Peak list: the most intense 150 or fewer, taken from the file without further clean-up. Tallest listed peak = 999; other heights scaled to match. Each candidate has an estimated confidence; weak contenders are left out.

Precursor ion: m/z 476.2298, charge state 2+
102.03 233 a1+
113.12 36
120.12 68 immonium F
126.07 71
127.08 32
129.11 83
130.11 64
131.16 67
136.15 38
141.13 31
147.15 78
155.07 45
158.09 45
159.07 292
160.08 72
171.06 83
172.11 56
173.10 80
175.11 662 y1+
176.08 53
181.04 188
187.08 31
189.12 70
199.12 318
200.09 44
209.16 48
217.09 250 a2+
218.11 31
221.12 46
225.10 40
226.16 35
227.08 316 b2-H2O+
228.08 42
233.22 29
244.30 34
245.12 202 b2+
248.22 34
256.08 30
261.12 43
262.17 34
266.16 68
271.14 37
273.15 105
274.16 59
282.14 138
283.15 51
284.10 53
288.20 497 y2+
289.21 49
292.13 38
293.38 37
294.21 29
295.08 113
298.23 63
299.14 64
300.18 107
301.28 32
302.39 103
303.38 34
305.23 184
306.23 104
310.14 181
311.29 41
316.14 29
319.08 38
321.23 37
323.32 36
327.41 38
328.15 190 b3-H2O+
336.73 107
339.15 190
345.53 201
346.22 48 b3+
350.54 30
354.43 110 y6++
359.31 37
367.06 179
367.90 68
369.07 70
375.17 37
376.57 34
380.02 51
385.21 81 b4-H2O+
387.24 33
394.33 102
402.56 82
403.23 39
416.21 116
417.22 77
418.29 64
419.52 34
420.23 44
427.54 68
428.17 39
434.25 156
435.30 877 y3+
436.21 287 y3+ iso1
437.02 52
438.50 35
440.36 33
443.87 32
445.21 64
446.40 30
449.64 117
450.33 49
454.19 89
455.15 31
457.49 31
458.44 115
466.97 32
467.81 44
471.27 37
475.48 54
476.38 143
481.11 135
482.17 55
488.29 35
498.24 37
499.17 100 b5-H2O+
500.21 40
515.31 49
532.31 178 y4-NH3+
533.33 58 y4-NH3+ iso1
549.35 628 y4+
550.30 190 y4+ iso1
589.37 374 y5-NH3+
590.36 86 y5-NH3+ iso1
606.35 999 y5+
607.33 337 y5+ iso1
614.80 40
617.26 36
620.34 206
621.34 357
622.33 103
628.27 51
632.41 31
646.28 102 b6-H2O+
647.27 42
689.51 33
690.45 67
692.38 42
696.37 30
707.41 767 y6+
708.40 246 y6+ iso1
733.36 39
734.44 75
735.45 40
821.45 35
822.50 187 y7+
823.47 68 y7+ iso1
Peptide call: EDTGNFLR
Assignment confidence: near certain
Modifications: none | Elemental formula: C40H62N12O15 | Monoisotopic mass: 950.4458 Da | Mass error: -0.7 ppm | Share of listed intensity explained: 49% | From protein: PHP domain protein (Ccel_0818, B8I8G3)

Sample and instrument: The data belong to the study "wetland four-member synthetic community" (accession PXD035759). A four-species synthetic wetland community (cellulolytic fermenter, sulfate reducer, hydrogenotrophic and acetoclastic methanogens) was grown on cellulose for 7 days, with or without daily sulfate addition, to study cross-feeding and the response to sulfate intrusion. Sample conditions: organism: Ruminiclostridium cellulolyticum + Desulfovibrio vulgaris + Methanospirillum hungatei + Methanosaeta concilii; strain: H10 + Hildenborough + JF-1 + GP6; material: cells (quad-culture cell pellet); medium: modified VM medium with 10 g/L cellulose. Protease: trypsin. Acquisition: HCD on LTQ Orbitrap Elite. Fragment tolerance: 0.5 m/z.